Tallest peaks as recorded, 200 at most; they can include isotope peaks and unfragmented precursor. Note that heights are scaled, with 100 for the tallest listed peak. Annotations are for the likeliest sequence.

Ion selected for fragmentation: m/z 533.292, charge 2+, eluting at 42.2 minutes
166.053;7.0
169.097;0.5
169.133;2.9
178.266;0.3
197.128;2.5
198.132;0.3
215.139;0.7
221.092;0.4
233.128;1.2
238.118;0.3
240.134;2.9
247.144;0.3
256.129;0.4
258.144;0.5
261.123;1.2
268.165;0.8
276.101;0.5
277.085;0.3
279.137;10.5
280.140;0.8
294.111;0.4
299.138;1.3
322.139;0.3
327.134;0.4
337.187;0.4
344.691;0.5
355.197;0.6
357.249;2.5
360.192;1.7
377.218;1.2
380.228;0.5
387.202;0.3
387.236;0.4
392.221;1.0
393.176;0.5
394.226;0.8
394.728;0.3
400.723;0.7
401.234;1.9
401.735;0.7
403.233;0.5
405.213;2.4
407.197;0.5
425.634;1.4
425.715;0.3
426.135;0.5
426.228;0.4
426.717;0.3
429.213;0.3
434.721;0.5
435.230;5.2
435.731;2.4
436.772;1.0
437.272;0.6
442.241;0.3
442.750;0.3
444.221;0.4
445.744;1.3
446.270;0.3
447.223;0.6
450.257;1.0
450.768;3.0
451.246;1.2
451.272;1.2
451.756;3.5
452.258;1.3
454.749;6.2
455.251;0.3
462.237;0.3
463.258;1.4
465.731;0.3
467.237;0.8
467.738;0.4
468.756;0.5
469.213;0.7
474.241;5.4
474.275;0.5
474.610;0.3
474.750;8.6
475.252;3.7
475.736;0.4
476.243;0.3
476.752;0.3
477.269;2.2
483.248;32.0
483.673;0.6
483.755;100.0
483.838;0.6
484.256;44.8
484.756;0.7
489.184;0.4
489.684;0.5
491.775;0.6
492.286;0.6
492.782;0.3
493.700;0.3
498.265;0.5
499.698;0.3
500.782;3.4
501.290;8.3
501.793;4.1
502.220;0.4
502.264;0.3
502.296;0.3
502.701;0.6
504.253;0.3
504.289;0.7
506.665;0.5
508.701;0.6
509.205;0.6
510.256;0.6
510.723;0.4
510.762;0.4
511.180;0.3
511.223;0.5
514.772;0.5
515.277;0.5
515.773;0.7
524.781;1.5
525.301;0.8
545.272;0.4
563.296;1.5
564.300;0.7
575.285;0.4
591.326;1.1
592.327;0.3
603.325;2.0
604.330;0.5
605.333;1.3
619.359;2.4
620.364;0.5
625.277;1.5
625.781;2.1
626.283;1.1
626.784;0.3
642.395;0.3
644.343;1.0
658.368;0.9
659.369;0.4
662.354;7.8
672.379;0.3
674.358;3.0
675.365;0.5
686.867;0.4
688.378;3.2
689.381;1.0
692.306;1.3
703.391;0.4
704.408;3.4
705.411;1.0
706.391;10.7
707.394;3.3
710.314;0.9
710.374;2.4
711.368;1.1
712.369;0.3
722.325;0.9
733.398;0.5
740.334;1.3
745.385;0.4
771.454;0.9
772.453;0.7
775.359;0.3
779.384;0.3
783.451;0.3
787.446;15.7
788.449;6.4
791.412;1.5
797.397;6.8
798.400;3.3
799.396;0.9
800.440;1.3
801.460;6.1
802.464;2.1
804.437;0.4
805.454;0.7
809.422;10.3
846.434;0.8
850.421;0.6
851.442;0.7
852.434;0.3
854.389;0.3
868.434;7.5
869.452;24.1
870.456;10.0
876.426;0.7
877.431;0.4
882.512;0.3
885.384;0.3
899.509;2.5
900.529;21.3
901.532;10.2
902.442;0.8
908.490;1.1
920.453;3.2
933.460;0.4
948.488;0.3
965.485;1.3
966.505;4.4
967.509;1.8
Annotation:
y1	166.053
a2	169.133
b2	197.128
b2 13C	198.132
y2-CH4SO	215.139
PY-CO internal	233.128
PY internal	261.123
y2	279.137
y2 13C	280.140
y6-H2O++	344.691
b3	360.192
y3	392.221
b7++	394.226
b7++ 13C	394.728
y7-CH4SO++	403.233
y7-H2O++	426.228
b4-H2O	429.213
y7++	435.230
y7++ 13C	435.731
b4	447.223
b8++	450.768
b8++ 13C	451.272
y8-CH4SO++	451.756
y8-CH4SO++ 13C	452.258
y4	463.258
y8-H2O++	474.750
y8-H2O++ 13C	475.252
y8++	483.755
y8++ 13C	484.256
y8++ 13C2	484.756
parent-CH4SO++	501.290
parent-CH4SO++ 13C	501.793
parent-CH4SO++ 13C2	502.296
PYSR internal	504.253
parent-NH3++	524.781
b5	603.325
b5 13C	604.330
y5	619.359
y5 13C	620.364
y6-CH4SO	642.395
b6	674.358
b6 13C	675.365
y6-H2O	688.378
y6-H2O 13C	689.381
y6	706.391
y6 13C	707.394
b7	787.446
b7 13C	788.449
y7-CH4SO	805.454
y7-H2O	851.442
y7-NH3	852.434
y7	869.452
y7 13C	870.456
b8-H2O	882.512
b8	900.529
b8 13C	901.532
y8-H2O	948.488
y8	966.505
y8 13C	967.509
Leading candidate: VPYSRALIM[+15.9949]
Confidence: 99%
Also possible: n/a
Elemental formula: C48H80N12O13S | Matched intensity: 65% | Bonds covered: 8 of 8 | Organism: Homo sapiens
Probably mixed in: VPASFRLQM[+15.9949]/2 at m/z 532.78, with b3 268.165, y2 294.111, b4 355.197, y3 407.197, b5 502.264, y4 563.296, b6 658.368, b7 771.454, y6 797.397, y7 868.434, b8 899.509, y8 965.485

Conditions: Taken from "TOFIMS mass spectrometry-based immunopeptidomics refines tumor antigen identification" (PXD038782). Sample origin: Homo sapiens. Experimental condition: extract: HLA ligand immunoaffinity purification; method: Orbitrap Fusion Lumos DDA. Enzyme: none (no digestion step). Ion dissociation was performed by CID.